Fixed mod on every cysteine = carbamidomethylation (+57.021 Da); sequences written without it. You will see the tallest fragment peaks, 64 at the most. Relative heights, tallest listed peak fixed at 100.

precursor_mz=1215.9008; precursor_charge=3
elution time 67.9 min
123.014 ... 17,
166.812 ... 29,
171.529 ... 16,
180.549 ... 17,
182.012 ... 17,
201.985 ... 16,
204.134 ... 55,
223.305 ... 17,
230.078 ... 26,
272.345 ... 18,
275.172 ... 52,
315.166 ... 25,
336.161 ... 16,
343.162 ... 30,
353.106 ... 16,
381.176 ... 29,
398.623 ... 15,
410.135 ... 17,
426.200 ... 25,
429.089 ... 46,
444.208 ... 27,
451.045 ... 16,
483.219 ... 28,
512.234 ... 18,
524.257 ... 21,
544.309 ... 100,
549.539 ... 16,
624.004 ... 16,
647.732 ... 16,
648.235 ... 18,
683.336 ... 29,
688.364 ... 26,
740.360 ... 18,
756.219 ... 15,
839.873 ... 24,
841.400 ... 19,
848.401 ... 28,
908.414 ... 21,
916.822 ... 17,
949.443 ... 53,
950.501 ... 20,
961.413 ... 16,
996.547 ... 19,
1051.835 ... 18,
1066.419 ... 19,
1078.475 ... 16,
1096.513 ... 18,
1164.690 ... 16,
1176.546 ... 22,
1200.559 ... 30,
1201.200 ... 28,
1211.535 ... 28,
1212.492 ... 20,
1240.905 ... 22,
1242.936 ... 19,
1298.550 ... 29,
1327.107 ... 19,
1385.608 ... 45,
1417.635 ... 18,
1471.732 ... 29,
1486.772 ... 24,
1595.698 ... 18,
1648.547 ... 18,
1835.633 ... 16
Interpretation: [+43.0058]-EGITGPPADSSKPIGPDDAIDALSSDFTCGSPTAAGK 0.90
Modifications: carbamylation on the N-terminus | Calculated monoisotopic mass: 3644.6788 Da | Intensity explained: 40% | Backbone bonds with an ion: 12 of 36 | Source protein: Calpastatin (CAST, P20810) | Position in protein: 213-249
Matched peaks:
mz,ion
544.309,y6
204.134,y2
949.443,y10
275.172,y3
1385.608,y14
343.162,b3
381.176,int. PPAD
1211.535,y12
848.401,y9
483.219,b5-H2O
444.208,b4
230.078,b2
688.364,y8
315.166,a3
426.200,b4-H2O
1096.513,y11
512.234,int. PDDAI

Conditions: Biological source: Homo sapiens. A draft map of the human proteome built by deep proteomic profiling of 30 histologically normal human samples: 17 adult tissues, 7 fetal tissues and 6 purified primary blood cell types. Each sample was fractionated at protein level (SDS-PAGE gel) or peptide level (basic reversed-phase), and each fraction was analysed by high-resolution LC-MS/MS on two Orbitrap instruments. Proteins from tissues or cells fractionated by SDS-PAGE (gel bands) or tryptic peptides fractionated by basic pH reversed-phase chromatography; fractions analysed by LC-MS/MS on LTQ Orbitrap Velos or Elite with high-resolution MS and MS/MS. Sample conditions: clinical group: histologically normal; time: adult; material: CD4+ T cells; extract: basic reversed-phase peptide fractionation; method: basic reversed-phase fractionation, LTQ Orbitrap Velos; fraction: 05. The peptides result from digestion with trypsin. Ion dissociation was performed by HCD.